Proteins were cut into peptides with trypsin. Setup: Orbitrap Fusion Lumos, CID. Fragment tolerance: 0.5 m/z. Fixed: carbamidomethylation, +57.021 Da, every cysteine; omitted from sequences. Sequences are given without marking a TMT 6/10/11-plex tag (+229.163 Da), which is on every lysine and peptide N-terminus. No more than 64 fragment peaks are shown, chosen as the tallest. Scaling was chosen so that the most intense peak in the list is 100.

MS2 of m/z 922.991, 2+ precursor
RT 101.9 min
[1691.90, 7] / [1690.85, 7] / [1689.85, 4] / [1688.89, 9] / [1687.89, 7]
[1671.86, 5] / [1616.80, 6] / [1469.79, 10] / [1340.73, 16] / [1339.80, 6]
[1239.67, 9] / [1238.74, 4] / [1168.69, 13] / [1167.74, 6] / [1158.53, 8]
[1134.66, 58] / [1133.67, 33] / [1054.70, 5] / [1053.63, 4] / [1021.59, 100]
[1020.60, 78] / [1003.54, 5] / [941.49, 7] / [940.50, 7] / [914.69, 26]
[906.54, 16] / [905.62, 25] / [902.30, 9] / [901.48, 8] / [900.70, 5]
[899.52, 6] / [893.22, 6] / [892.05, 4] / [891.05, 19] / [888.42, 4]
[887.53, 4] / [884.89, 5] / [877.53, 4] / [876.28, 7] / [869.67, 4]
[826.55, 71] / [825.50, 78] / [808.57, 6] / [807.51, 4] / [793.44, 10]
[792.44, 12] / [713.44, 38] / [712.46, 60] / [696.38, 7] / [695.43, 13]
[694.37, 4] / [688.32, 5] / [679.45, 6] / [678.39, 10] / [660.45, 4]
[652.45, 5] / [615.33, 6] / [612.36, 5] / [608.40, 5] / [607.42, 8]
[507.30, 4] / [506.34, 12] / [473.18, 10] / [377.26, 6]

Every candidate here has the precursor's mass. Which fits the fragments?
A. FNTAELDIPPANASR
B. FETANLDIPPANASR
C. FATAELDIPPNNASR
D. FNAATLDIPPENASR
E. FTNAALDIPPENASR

Answer: B
Matching the b and y ions to the spectrum gives 10 for A, 16 for B, 1 for C, 1 for D and 1 for E.

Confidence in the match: confident
Marked peaks:
377.26 b_1
506.34 b_2
507.30 b_2 iso1
607.42 b_3
615.33 y_6
660.45 b_4-18
678.39 b_4
694.37 y_7-18
695.43 y_7-17
696.38 y_7-17 iso1
712.46 y_7
792.44 b_5
807.51 y_8-18
808.57 y_8-17
825.50 y_8
877.53 a_6
887.53 b_6-18
905.62 b_6
906.54 b_6 iso1
940.50 y_9
1003.54 b_7-17
1020.60 b_7
1053.63 y_10
1133.67 b_8
1167.74 y_11
1238.74 y_12
1339.80 y_13